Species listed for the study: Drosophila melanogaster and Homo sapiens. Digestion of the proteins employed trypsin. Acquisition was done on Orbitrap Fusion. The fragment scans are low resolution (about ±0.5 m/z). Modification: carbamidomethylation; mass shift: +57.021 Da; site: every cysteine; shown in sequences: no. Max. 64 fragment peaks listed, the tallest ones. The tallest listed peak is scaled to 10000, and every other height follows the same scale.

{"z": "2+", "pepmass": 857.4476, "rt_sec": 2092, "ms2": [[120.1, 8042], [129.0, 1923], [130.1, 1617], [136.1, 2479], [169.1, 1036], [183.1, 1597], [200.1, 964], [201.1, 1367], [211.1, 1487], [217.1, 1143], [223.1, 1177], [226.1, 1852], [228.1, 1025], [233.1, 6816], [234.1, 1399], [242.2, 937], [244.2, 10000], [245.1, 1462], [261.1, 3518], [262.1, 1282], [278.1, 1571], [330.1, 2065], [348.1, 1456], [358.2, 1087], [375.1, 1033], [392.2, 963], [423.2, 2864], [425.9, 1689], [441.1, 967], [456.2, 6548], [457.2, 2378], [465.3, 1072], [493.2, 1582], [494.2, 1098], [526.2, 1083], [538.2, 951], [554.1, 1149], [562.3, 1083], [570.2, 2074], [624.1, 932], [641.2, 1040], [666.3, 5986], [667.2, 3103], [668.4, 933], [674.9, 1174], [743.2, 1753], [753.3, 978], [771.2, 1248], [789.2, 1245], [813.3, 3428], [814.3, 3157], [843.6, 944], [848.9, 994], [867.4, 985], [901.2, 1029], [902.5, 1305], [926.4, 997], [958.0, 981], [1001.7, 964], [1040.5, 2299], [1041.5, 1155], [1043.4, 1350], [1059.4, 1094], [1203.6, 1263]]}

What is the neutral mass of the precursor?
It is 1712.881 Da, since (m/z − 1.00728) × 2 gives that value.

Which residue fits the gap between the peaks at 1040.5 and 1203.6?
The residue matching the gap of 163.1 is tyrosine (Y), residue mass 163.1.

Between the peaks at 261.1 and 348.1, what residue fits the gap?
The distance between the peaks is 87.0, which fits the residue mass of serine (S), 87.0.

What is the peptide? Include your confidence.
1) FLSYYNLFPIPDPK: 0.99

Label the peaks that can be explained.
y1-H2O+ 129.0
Y immonium 136.1
y2-H2O+ 226.1
a2+ 233.1
y2+ 244.2
b2+ 261.1
b3-H2O+ 330.1
b3+ 348.1
y4+ 456.2
y4+ isotope 457.2
b4-H2O+ 493.2
y6+ 666.3
y6+ isotope 667.2
b6-NH3+ 771.2
y7+ 813.3
b7+ 901.2
y8+ 926.4
y9+ 1040.5
y9+ isotope 1041.5
y10+ 1203.6